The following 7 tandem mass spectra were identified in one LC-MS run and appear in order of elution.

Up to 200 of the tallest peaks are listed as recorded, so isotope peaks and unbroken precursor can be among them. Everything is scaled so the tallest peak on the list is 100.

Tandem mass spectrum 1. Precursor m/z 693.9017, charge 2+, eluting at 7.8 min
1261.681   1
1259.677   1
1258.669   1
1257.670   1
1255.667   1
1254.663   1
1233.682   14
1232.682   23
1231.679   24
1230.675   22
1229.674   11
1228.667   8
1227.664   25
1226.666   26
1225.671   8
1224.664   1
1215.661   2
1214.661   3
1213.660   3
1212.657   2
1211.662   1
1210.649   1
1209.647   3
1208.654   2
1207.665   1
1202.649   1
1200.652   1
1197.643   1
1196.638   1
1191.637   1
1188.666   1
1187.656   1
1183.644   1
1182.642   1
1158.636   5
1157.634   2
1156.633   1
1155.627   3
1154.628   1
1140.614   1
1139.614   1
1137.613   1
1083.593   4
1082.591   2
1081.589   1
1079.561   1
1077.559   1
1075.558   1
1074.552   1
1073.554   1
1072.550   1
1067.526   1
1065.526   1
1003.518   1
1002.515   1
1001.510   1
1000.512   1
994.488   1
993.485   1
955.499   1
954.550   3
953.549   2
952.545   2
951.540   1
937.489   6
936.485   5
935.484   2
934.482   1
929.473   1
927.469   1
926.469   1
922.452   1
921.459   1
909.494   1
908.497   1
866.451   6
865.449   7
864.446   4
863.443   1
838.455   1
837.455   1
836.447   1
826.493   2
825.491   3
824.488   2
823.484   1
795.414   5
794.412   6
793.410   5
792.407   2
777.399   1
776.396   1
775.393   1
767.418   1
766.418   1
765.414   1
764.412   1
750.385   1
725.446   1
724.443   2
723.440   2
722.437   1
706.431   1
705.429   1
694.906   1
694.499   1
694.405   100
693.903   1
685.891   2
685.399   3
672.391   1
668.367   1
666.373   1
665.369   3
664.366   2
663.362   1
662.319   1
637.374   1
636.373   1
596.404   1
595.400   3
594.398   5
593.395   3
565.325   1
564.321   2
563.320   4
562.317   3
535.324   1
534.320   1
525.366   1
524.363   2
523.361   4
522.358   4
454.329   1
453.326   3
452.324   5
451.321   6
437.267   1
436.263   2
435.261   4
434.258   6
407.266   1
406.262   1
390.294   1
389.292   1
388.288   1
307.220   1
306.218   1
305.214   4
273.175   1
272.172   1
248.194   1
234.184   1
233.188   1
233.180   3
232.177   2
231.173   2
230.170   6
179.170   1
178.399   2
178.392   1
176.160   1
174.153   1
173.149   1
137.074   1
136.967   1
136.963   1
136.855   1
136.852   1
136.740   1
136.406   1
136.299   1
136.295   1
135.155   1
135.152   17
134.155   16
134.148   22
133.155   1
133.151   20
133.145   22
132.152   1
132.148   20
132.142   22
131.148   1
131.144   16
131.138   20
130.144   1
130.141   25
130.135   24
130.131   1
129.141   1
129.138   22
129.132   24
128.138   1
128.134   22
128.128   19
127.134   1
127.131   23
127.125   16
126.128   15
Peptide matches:
1. (tmtpro)-EQTEAAK(tmtpro) via the M+2 peak: probable
Identified fragments:
451.32	y1
522.36	y2
593.40	y3
722.44	y4
823.48	y5
951.54	y6
434.26	b1
562.32	b2
663.36	b3
792.41	b4
863.44	b5
934.48	b6
406.26	a1
534.32	a2
764.41	a4
305.21	intact tag
126.13	tag reporter
127.13	tag reporter
127.13	tag reporter
127.13	tag reporter
128.13	tag reporter
128.13	tag reporter
128.14	tag reporter
129.13	tag reporter
129.14	tag reporter
129.14	tag reporter
130.13	tag reporter
130.14	tag reporter
130.14	tag reporter
130.14	tag reporter
131.14	tag reporter
131.14	tag reporter
131.15	tag reporter
132.14	tag reporter
132.15	tag reporter
132.15	tag reporter
133.15	tag reporter
133.15	tag reporter
133.16	tag reporter
134.15	tag reporter
134.16	tag reporter
135.15	tag reporter
135.16	tag reporter
306.22	intact tag+i
307.22	intact tag+2i
407.27	a1+i
523.36	y2+i
524.36	y2+2i
525.37	y2+3i
535.32	a2+i
563.32	b2+i
564.32	b2+2i
565.33	b2+3i
594.40	y3+i
595.40	y3+2i
596.40	y3+3i
664.37	b3+i
665.37	b3+2i
666.37	b3+3i
723.44	y4+i
724.44	y4+2i
725.45	y4+3i
765.41	a4+i
766.42	a4+2i
767.42	a4+3i
793.41	b4+i
794.41	b4+2i
795.41	b4+3i
824.49	y5+i
825.49	y5+2i
826.49	y5+3i
864.45	b5+i
865.45	b5+2i
866.45	b5+3i
935.48	b6+i
936.49	b6+2i
952.55	y6+i
953.55	y6+2i

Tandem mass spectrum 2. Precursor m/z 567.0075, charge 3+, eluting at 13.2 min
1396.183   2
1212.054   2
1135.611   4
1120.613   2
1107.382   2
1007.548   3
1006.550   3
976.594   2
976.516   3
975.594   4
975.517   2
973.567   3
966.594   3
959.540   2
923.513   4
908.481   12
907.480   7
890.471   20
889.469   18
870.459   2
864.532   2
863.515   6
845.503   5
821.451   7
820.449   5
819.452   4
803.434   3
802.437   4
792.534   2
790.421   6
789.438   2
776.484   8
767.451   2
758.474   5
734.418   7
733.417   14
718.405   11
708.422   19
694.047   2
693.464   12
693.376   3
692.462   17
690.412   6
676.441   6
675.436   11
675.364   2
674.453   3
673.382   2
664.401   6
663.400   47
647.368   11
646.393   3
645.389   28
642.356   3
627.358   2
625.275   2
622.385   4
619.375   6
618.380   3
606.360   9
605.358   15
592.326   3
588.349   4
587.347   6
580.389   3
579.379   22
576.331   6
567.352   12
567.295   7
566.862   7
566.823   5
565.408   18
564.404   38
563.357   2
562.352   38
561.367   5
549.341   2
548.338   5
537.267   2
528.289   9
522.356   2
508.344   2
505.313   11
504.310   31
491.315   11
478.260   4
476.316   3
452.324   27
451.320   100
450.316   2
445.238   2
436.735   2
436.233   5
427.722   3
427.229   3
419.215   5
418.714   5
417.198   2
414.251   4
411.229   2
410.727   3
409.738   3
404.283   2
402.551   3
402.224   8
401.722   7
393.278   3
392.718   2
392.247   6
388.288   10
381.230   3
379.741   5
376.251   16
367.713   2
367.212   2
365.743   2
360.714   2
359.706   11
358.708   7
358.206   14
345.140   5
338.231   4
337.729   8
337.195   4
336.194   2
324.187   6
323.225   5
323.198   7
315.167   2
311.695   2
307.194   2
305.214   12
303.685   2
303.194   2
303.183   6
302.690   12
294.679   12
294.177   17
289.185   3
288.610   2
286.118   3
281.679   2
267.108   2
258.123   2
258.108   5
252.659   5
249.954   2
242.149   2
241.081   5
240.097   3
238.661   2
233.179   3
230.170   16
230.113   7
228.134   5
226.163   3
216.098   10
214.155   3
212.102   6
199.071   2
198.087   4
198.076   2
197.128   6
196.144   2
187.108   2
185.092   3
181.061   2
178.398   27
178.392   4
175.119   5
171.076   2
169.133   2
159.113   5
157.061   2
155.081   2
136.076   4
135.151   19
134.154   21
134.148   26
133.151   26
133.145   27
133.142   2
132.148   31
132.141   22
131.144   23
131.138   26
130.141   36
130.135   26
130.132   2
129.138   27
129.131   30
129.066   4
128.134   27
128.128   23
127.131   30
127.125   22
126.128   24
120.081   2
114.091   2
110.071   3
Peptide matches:
1. (tmtpro)-AQTQSSVQLK(tmtpro) via the M+1 peak: secure
Species: Saccharomyces cerevisiae
Identified fragments:
451.32	y1
226.16	y1(2+)
564.40	y2
692.46	y3
376.25	b1
504.31	b2
605.36	b3
733.42	b4
820.45	b5
907.48	b6
1006.55	b7
674.45	y3-H2O
675.44	y3-NH3
587.35	b3-H2O
802.44	b5-H2O
889.47	b6-H2O
476.32	a2
315.17	internal SVQ
305.21	intact tag
126.13	tag reporter
127.13	tag reporter
127.13	tag reporter
128.13	tag reporter
128.13	tag reporter
129.13	tag reporter
129.14	tag reporter
130.13	tag reporter
130.14	tag reporter
130.14	tag reporter
131.14	tag reporter
131.14	tag reporter
132.14	tag reporter
132.15	tag reporter
133.14	tag reporter
133.15	tag reporter
133.15	tag reporter
134.15	tag reporter
134.15	tag reporter
135.15	tag reporter
452.32	y1+i
505.31	b2+i
565.41	y2+i
588.35	b3-H2O+i
606.36	b3+i
676.44	y3-NH3+i
693.46	y3+i
734.42	b4+i
803.43	b5-H2O+i
821.45	b5+i
890.47	b6-H2O+i
908.48	b6+i
1007.55	b7+i

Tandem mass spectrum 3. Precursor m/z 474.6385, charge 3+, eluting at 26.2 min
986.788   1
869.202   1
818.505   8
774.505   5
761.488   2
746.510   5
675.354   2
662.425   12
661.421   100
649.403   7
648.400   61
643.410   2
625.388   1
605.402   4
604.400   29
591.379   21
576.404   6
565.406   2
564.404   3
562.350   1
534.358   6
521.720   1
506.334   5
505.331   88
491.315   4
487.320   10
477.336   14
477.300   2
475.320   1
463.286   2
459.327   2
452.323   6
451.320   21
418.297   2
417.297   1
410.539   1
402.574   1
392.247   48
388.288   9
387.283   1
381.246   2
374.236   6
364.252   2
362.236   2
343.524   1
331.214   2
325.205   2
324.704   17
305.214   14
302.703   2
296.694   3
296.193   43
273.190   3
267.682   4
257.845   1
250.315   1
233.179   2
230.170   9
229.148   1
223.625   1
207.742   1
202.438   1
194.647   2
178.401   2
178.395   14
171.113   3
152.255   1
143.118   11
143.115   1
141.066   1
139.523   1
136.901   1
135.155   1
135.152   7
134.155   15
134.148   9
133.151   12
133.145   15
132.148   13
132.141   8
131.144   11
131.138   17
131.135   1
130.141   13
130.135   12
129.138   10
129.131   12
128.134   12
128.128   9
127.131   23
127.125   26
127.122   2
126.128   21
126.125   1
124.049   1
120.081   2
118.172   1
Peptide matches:
1. (tmtpro)-SLVGLGGT(-h2o)K(tmtpro): probable
Species: Homo sapiens
Identified fragments:
451.32	y1
534.36	y2
267.68	y2(2+)
591.38	y3
296.19	y3(2+)
648.40	y4
324.70	y4(2+)
761.49	y5
381.25	y5(2+)
818.51	y6
392.25	b1
505.33	b2
604.40	b3
661.42	b4
774.51	b5
487.32	b2-H2O
643.41	b4-H2O
364.25	a1
477.34	a2
576.40	a3
746.51	a5
141.07	internal GT(-h2o)
143.12	internal GL-CO
171.11	internal GL
305.21	intact tag
126.13	tag reporter
126.13	tag reporter
127.12	tag reporter
127.13	tag reporter
127.13	tag reporter
128.13	tag reporter
128.13	tag reporter
129.13	tag reporter
129.14	tag reporter
130.14	tag reporter
130.14	tag reporter
131.14	tag reporter
131.14	tag reporter
131.14	tag reporter
132.14	tag reporter
132.15	tag reporter
133.15	tag reporter
133.15	tag reporter
134.15	tag reporter
134.16	tag reporter
135.15	tag reporter
135.16	tag reporter
296.69	y3(2+)+i
325.21	y4(2+)+i
452.32	y1+i
506.33	b2+i
605.40	b3+i
649.40	y4+i
662.43	b4+i

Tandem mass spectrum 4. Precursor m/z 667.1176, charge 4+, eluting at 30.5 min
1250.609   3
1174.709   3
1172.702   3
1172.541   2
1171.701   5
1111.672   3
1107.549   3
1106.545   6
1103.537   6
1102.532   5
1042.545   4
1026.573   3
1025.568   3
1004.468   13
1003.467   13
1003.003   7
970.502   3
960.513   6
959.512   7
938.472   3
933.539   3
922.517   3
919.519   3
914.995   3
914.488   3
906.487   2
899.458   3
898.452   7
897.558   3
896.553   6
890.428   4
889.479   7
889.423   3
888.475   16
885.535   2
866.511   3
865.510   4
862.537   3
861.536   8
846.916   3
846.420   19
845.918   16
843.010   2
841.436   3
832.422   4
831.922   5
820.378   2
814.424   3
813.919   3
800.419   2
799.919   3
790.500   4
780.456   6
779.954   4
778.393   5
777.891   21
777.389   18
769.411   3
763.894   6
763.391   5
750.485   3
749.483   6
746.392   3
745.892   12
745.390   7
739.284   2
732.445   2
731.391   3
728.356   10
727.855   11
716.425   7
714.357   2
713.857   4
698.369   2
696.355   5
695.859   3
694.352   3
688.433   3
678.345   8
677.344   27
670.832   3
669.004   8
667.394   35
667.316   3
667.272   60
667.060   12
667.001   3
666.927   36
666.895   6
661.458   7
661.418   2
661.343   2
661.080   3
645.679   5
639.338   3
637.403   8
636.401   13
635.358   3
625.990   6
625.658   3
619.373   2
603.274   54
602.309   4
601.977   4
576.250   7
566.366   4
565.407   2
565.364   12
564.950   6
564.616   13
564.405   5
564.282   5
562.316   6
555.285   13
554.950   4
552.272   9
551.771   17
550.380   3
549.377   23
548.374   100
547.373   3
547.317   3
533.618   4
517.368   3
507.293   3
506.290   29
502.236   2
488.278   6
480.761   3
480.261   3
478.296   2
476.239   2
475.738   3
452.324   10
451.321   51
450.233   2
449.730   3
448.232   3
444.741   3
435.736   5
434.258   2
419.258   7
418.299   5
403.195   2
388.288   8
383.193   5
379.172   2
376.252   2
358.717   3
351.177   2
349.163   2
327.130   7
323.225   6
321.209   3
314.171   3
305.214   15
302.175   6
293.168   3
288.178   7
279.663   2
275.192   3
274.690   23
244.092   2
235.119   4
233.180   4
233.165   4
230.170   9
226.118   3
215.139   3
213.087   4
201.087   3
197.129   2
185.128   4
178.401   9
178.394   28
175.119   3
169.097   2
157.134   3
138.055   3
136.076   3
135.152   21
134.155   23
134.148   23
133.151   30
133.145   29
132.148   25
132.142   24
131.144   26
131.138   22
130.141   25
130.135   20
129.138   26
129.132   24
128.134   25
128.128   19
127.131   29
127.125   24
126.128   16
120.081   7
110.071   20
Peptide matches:
1. (tmtpro)-NSPLGDAM(ox)PHNVHLAELPK(tmtpro) via the M+1 peak: secure
Species: Saccharomyces cerevisiae
Identified fragments:
451.32	y1
548.37	y2
274.69	y2(2+)
661.46	y3
790.50	y4
861.54	y5
1111.67	y7
779.95	y11(2+)
419.26	b1
506.29	b2
716.43	b4
888.48	b6
959.51	b7
1106.55	b8
670.83	b10(2+)
727.86	b11(2+)
777.39	b12(2+)
845.92	b13(2+)
564.28	b13(3+)
601.98	b14(3+)
625.66	b15(3+)
488.28	b2-H2O
1042.55	b8-CH4SO
478.30	a2
688.43	a4
244.09	internal GDA
314.17	internal LAE
349.16	internal PHN
351.18	internal HNV
383.19	internal PLGD
448.23	internal PHNV
698.37	internal PHNVHL
110.07	immonium H
305.21	intact tag
126.13	tag reporter
127.13	tag reporter
127.13	tag reporter
128.13	tag reporter
128.13	tag reporter
129.13	tag reporter
129.14	tag reporter
130.14	tag reporter
130.14	tag reporter
131.14	tag reporter
131.14	tag reporter
132.14	tag reporter
132.15	tag reporter
133.15	tag reporter
133.15	tag reporter
134.15	tag reporter
134.16	tag reporter
135.15	tag reporter
275.19	y2(2+)+i
452.32	y1+i
507.29	b2+i
549.38	y2+i
550.38	y2+2i
564.62	b13(3+)+i
564.95	b13(3+)+2i
602.31	b14(3+)+i
625.99	b15(3+)+i
728.36	b11(2+)+i
777.89	b12(2+)+i
778.39	b12(2+)+2i
780.46	y11(2+)+i
846.42	b13(2+)+i
846.92	b13(2+)+2i
862.54	y5+i
889.48	b6+i
960.51	b7+i
1107.55	b8+i

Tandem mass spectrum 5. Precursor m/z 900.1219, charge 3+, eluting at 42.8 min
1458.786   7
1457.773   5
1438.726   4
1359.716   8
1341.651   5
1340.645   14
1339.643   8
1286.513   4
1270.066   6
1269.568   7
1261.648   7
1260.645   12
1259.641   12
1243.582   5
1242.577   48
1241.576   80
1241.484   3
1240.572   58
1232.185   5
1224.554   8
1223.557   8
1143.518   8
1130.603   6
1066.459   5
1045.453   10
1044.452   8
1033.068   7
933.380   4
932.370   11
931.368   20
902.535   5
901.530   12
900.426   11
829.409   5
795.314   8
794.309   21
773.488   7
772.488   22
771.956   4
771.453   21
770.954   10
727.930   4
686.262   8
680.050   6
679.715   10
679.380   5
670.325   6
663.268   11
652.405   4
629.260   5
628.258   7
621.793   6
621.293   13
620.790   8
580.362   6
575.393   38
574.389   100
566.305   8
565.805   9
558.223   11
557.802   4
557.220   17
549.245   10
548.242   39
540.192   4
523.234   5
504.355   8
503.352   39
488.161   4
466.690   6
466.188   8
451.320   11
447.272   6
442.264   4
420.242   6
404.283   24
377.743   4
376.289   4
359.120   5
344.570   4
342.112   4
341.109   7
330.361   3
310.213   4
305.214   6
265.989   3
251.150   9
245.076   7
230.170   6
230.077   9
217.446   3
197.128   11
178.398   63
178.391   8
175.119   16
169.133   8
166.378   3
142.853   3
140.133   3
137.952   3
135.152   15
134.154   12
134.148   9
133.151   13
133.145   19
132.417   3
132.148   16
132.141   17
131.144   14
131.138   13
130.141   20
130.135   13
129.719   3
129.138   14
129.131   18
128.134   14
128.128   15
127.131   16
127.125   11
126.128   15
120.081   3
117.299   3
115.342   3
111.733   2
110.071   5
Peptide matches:
1. (tmtpro)-VVAPTENDEVVPVLHMDGSNDR via the M+1 peak: secure
Species: Saccharomyces cerevisiae
Identified fragments:
175.12	y1
548.24	y5
663.27	y6
794.31	y7
931.37	y8
466.19	y8(2+)
1044.45	y9
1143.52	y10
1240.57	y11
620.79	y11(2+)
1339.64	y12
670.33	y12(2+)
404.28	b1
503.35	b2
574.39	b3
772.49	b5
1130.60	b8
1259.64	b9
1457.77	b11
1223.56	y11-NH3
376.29	a1
169.13	internal VP-CO
197.13	internal VP
230.08	internal ND
245.08	internal DE
251.15	internal LH
310.21	internal PVL
341.11	internal END-H2O
359.12	internal END
447.27	internal PVLH
488.16	internal ENDE
557.22	internal PTEND
686.26	internal PTENDE
110.07	immonium H
305.21	intact tag
126.13	tag reporter
127.13	tag reporter
127.13	tag reporter
128.13	tag reporter
128.13	tag reporter
129.13	tag reporter
129.14	tag reporter
130.14	tag reporter
130.14	tag reporter
131.14	tag reporter
131.14	tag reporter
132.14	tag reporter
132.15	tag reporter
133.15	tag reporter
133.15	tag reporter
134.15	tag reporter
134.15	tag reporter
135.15	tag reporter
466.69	y8(2+)+i
504.36	b2+i
549.25	y5+i
558.22	internal PTEND+i
575.39	b3+i
621.29	y11(2+)+i
621.79	y11(2+)+2i
773.49	b5+i
795.31	y7+i
932.37	y8+i
933.38	y8+2i
1045.45	y9+i
1224.55	y11-NH3+i
1241.58	y11+i
1242.58	y11+2i
1243.58	y11+3i
1260.65	b9+i
1261.65	b9+2i
1340.65	y12+i
1341.65	y12+2i
1458.79	b11+i

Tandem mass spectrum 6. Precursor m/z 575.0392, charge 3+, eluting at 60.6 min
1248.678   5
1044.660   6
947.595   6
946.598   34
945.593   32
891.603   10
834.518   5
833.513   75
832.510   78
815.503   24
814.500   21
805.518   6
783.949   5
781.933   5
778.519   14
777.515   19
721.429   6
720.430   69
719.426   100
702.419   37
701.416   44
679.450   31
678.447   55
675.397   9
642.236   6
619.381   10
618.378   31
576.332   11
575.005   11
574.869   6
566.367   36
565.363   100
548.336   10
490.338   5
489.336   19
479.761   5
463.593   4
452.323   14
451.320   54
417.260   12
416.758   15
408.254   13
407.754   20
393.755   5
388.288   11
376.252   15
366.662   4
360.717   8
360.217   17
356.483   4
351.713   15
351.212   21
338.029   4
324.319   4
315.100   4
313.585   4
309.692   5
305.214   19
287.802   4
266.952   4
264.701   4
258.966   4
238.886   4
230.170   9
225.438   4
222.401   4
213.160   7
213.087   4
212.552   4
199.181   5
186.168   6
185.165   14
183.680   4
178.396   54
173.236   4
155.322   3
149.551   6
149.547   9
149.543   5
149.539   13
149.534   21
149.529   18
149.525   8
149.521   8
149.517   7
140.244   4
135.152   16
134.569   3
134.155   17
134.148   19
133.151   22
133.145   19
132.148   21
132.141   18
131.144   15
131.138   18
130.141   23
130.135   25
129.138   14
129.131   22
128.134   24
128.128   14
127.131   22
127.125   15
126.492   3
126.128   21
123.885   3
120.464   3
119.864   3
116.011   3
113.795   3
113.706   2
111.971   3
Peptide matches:
1. (tmtpro)-AIETILVINK(tmtpro) via the M+1 peak: secure
Species: Saccharomyces cerevisiae
Identified fragments:
451.32	y1
565.36	y2
678.45	y3
777.52	y4
376.25	b1
489.34	b2
618.38	b3
719.43	b4
832.51	b5
945.59	b6
1044.66	b7
548.34	y2-NH3
701.42	b4-H2O
814.50	b5-H2O
185.17	internal LV-CO
213.16	internal LV
305.21	intact tag
126.13	tag reporter
127.13	tag reporter
127.13	tag reporter
128.13	tag reporter
128.13	tag reporter
129.13	tag reporter
129.14	tag reporter
130.14	tag reporter
130.14	tag reporter
131.14	tag reporter
131.14	tag reporter
132.14	tag reporter
132.15	tag reporter
133.15	tag reporter
133.15	tag reporter
134.15	tag reporter
134.16	tag reporter
135.15	tag reporter
452.32	y1+i
490.34	b2+i
566.37	y2+i
619.38	b3+i
679.45	y3+i
702.42	b4-H2O+i
720.43	b4+i
721.43	b4+2i
778.52	y4+i
815.50	b5-H2O+i
833.51	b5+i
834.52	b5+2i
946.60	b6+i
947.60	b6+2i

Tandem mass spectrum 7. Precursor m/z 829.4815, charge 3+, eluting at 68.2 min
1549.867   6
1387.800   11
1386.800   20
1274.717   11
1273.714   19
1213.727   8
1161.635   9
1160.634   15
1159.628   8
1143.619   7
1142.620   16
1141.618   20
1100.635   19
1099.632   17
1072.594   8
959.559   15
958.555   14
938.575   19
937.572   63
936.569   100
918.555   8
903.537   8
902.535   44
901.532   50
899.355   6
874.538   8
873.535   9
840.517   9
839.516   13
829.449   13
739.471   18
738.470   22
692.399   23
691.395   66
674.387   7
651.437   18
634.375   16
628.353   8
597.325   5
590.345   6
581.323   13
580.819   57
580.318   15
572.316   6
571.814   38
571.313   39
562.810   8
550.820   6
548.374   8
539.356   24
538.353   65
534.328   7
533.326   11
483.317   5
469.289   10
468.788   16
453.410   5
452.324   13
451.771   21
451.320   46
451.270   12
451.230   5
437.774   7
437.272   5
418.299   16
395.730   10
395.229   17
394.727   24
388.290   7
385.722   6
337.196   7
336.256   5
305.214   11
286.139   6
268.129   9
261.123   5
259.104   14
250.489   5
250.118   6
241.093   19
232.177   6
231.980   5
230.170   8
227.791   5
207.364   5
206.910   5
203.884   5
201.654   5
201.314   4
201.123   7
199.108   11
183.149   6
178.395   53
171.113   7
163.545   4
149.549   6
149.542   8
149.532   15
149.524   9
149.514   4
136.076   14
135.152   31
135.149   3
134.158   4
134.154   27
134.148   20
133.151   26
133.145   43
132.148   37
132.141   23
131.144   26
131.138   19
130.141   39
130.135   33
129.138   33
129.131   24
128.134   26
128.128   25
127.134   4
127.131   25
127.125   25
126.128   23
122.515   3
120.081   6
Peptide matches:
1. (tmtpro)-LDTGPIGNSLLYPTSLSK(tmtpro) via the M+2 peak: secure
Species: Saccharomyces cerevisiae
Identified fragments:
451.32	y1
538.35	y2
651.44	y3
738.47	y4
839.52	y5
936.57	y6
468.79	y6(2+)
1099.63	y7
418.30	b1
533.33	b2
634.38	b3
691.40	b4
901.53	b6
958.56	b7
1072.59	b8
1159.63	b9
918.56	y6-H2O
1141.62	b9-H2O
873.54	a6
171.11	internal IG
199.11	internal PT
201.12	internal SL
241.09	internal GNS-H2O
259.10	internal GNS
261.12	internal YP
268.13	internal PTS-H2O
286.14	internal PTS
136.08	immonium Y
305.21	intact tag
126.13	tag reporter
127.13	tag reporter
127.13	tag reporter
127.13	tag reporter
128.13	tag reporter
128.13	tag reporter
129.13	tag reporter
129.14	tag reporter
130.14	tag reporter
130.14	tag reporter
131.14	tag reporter
131.14	tag reporter
132.14	tag reporter
132.15	tag reporter
133.15	tag reporter
133.15	tag reporter
134.15	tag reporter
134.15	tag reporter
134.16	tag reporter
135.15	tag reporter
135.15	tag reporter
452.32	y1+i
469.29	y6(2+)+i
534.33	b2+i
539.36	y2+i
692.40	b4+i
739.47	y4+i
840.52	y5+i
874.54	a6+i
902.54	b6+i
903.54	b6+2i
937.57	y6+i
938.58	y6+2i
959.56	b7+i
1100.64	y7+i
1142.62	b9-H2O+i
1143.62	b9-H2O+2i
1160.63	b9+i
1161.64	b9+2i

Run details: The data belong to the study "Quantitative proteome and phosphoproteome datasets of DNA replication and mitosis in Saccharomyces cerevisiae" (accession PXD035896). The sample under study is from Saccharomyces cerevisiae. Sample details: strain: W303; material: cells; genotype: wild type; medium: YEPD (yeast extract, peptone, glucose); method: TMT isobaric labelling. The protein sample was treated with trypsin for digestion. Note that fragmentation was by HCD.